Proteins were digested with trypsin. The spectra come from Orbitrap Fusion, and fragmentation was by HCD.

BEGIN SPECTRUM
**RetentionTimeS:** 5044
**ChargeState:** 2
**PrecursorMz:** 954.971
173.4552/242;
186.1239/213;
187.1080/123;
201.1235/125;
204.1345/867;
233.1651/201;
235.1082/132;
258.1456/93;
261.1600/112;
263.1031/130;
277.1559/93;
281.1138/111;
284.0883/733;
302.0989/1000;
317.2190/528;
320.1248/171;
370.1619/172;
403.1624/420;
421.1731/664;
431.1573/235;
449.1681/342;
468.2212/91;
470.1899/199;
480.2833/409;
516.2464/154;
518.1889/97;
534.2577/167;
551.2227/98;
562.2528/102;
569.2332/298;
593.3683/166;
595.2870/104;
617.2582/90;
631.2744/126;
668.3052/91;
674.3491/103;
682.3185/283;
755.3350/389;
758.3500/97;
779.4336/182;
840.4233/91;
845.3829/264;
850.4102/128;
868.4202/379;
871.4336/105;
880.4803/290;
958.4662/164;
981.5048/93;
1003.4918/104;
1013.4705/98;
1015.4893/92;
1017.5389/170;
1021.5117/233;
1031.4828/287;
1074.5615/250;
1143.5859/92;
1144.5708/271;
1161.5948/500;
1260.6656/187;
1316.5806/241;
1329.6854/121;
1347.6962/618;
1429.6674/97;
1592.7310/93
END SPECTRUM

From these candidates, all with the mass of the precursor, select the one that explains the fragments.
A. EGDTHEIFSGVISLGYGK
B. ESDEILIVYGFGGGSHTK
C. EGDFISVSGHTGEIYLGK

Choose C, EGDFISVSGHTGEIYLGK.

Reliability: 99%
Annotated peaks:
m/z 204.1345: y2
m/z 317.2190: y3
m/z 480.2833: y4
m/z 593.3683: y5
m/z 779.4336: y7
m/z 880.4803: y8
m/z 1017.5389: y9
m/z 1074.5615: y10
m/z 1161.5948: y11
m/z 1260.6656: y12
m/z 1347.6962: y13
m/z 674.3491: y13²⁺
m/z 302.0989: b3
m/z 449.1681: b4
m/z 562.2528: b5
m/z 1316.5806: b13
m/z 1429.6674: b14
m/z 1592.7310: b15
m/z 186.1239: y2-H2O
m/z 187.1080: y2-NH3
m/z 1143.5859: y11-H2O
m/z 1144.5708: y11-NH3
m/z 1329.6854: y13-H2O
m/z 284.0883: b3-H2O
m/z 431.1573: b4-H2O
m/z 631.2744: b6-H2O
m/z 421.1731: a4
m/z 534.2577: a5
m/z 201.1235: internal IS
m/z 233.1651: internal FI-CO
m/z 235.1082: internal DF-CO
m/z 261.1600: internal FI
m/z 263.1031: internal DF
m/z 277.1559: internal IY
m/z 320.1248: internal GDF